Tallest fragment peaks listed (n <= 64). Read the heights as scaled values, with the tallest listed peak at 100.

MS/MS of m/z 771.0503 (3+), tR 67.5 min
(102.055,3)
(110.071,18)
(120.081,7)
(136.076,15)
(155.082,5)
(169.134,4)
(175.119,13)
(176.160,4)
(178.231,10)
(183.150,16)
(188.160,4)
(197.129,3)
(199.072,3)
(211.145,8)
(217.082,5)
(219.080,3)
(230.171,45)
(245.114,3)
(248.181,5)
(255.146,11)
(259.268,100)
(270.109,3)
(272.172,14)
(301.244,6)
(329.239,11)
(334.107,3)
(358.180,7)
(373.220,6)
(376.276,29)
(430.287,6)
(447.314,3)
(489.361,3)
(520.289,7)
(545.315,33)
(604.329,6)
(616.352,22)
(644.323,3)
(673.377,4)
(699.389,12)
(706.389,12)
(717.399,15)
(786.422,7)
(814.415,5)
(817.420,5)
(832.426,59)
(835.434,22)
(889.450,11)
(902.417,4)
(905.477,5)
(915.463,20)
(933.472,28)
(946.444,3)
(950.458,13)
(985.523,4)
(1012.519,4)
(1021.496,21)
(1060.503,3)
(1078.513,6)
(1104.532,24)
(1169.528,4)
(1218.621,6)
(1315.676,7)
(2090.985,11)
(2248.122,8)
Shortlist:
1. (+229.16)-VTDATDTPIM(+15.99)ADESVFTPR [confident, 99%]
Molecular formula: C96[13C]4H160N23[15N]O36S | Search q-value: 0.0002 | Taxon: Bacillus subtilis | Observed mass: 2310.129 Da
Labelled peaks: 102.055 imm. E, 120.081 imm. F, 175.119 y1, 183.150 int. PI-CO, 199.072 int. TD-H2O, 211.145 int. PI, 217.082 int. TD, 219.080 int. M(+15.99)A, 230.171 whole tag, 255.146 y2-NH3, 272.172 y2, 301.244 a1, 329.239 b1, 334.107 int. M(+15.99)AD, 358.180 int. PIM(+15.99), 373.220 y3, 430.287 b2, 520.289 y4, 545.315 b3, 616.352 b4, 699.389 b5-H2O, 706.389 y6, 717.399 b5, 814.415 b6-H2O, 817.420 y7-H2O, 832.426 b6, 835.434 y7, 905.477 a7, 915.463 b7-H2O, 933.472 b7, 950.458 y8, 1012.519 b8-H2O, 1021.496 y9, 1104.532 y10-CH4SO

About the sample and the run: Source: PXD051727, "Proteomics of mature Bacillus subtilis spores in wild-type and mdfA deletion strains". Biological source: Bacillus subtilis PY79. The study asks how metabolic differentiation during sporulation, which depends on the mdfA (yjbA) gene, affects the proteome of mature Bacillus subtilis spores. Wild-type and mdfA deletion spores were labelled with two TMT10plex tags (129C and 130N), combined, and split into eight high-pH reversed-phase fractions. Sample details: strain: PY79; material: mature spores; extract: high pH reversed-phase peptide fraction; fraction: 2. Protease for the digest: trypsin. The mass spectrometer was Orbitrap Fusion.